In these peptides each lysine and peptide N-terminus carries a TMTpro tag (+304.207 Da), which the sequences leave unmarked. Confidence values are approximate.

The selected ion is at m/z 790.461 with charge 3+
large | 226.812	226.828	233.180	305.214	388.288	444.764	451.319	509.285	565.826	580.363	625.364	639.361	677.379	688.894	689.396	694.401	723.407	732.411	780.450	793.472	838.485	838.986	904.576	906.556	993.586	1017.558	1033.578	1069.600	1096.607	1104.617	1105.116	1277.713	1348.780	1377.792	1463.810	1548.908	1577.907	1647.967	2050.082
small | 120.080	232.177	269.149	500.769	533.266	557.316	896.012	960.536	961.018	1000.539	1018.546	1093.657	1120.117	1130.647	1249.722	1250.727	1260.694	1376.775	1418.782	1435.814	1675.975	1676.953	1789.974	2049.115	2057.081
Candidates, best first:
1) ANRLEELFVSLVNEK, 99%
Mods: only the fixed ones | Molecular formula: C94[13C]14H179N23[15N]4O31 | Bonds covered: 10 of 14 | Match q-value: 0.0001 | Measured neutral mass: 2368.361 Da
Labelled peaks: 120.080 = Imm-F, 305.214 = tag ion, 444.764 = b5++, 451.319 = y1, 500.769 = b6-NH3++, 509.285 = b6++, 557.316 = b7-NH3++, 565.826 = b7++, 580.363 = y2, 639.361 = b8++, 677.379 = y3-NH3, 688.894 = b9++, 689.396 = b9++ iso1, 694.401 = y3, 723.407 = b10-H2O++, 732.411 = b10++, 793.472 = y4, 838.485 = b12++, 838.986 = b12++ iso1, 906.556 = y5, 993.586 = y6, 1000.539 = b6-NH3, 1017.558 = b6, 1130.647 = b7, 1249.722 = a8, 1250.727 = a8 iso1, 1260.694 = b8-NH3, 1277.713 = b8, 1348.780 = a9, 1376.775 = b9, 1435.814 = a10, 1463.810 = b10, 1647.967 = a12, 1675.975 = b12

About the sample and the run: Proteins were proteolysed with trypsin. Instrument for these spectra: Orbitrap Fusion Lumos.